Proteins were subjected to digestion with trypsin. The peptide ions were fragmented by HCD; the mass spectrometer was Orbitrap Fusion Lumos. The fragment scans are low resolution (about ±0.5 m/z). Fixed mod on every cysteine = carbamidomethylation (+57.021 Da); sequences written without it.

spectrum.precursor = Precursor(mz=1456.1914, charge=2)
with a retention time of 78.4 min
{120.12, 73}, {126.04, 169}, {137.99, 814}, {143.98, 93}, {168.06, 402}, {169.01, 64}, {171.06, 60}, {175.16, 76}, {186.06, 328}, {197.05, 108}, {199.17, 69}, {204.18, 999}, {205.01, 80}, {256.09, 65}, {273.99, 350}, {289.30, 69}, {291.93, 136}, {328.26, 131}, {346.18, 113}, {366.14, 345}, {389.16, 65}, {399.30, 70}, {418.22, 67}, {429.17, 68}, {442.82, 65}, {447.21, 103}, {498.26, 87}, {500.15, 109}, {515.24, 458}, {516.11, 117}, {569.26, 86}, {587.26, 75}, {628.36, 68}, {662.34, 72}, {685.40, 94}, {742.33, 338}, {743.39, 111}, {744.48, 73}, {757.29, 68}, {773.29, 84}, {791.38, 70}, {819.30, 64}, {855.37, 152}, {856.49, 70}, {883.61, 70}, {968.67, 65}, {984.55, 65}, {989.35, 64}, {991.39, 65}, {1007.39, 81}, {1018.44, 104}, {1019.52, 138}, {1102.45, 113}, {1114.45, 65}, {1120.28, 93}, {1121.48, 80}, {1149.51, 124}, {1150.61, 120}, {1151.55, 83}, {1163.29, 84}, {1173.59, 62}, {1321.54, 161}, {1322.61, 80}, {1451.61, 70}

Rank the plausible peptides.
TPFTASGESEILDLEGDMYLGGLPENR
Assignment confidence: confident

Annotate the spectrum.
120.12: imm. F
171.06: a2
175.16: y1
199.17: b2
289.30: y2
328.26: b3-H2O
346.18: b3
418.22: y3
429.17: b4-H2O
447.21: b4
498.26: y4-NH3
500.15: b5-H2O
515.24: y4
516.11: y4 iso1
587.26: b6-H2O
628.36: y5
662.34: b7
685.40: y6
742.33: y7
743.39: y7 iso1
773.29: b8-H2O
791.38: b8
855.37: y8
856.49: y8 iso1
989.35: b10-H2O
1007.39: b10
1018.44: y9
1102.45: b11-H2O
1120.28: b11
1149.51: y10
1321.54: y12
1322.61: y12 iso1

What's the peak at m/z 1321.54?
The peak at m/z 1321.54 is y12: the last 12 residues (GDMYLGGLPENR), charge 1+.